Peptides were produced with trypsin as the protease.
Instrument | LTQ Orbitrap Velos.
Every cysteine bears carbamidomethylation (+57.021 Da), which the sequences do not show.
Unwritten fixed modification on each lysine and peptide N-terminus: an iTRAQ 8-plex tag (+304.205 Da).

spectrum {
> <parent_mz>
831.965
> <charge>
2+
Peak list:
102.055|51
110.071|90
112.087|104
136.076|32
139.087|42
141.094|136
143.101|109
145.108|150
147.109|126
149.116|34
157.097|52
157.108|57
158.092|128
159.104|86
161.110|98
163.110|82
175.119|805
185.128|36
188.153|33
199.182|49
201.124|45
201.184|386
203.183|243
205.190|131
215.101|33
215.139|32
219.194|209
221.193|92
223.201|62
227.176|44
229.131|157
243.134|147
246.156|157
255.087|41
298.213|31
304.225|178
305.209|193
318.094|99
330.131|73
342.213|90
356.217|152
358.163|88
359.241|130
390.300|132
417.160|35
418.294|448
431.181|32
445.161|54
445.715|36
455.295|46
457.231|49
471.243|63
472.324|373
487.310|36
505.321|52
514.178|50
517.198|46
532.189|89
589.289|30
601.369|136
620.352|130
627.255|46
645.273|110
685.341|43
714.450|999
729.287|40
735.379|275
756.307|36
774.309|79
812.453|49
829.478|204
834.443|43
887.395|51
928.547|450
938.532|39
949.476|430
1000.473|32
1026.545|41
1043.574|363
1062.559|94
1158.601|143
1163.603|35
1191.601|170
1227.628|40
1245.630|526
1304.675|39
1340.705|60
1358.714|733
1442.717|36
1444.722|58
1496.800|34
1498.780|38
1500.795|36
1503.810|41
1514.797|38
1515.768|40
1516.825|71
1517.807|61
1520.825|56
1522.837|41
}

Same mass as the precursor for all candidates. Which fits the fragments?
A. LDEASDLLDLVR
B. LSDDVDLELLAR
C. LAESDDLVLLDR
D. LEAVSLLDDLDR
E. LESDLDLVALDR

Candidate B, LSDDVDLELLAR. Totals of matched b and y ions: 3 for A, 20 for B, 3 for C, 3 for D and 3 for E.

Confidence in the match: 0.99
Annotated peaks:
- imm. E, 102.055
- imm. R-17, 112.087
- y1-18, 157.108
- y1-17, 158.092
- y1, 175.119
- int. LA, 185.128
- int. LL-28, 199.182
- int. DV, 215.101
- int. LE-28, 215.139
- int. LL, 227.176
- y2-17, 229.131
- int. LE, 243.134
- y2, 246.156
- int. LLA, 298.213
- int. SDD, 318.094
- int. DDV, 330.131
- y3-17, 342.213
- int. LEL, 356.217
- int. DLE, 358.163
- y3, 359.241
- a1, 390.300
- int. SDDV, 417.160
- b1, 418.294
- y4-17, 455.295
- int. VDLE, 457.231
- int. DLEL, 471.243
- y4, 472.324
- b2-18, 487.310
- b2, 505.321
- y5, 601.369
- b3, 620.352
- y6, 714.450
- b4, 735.379
- y7-17, 812.453
- y7, 829.478
- b5, 834.443
- y8, 928.547
- b6, 949.476
- y9-17, 1026.545
- y9, 1043.574
- b7, 1062.559
- y10, 1158.601
- a8, 1163.603
- b8, 1191.601
- y11-18, 1227.628
- y11, 1245.630
- b9, 1304.675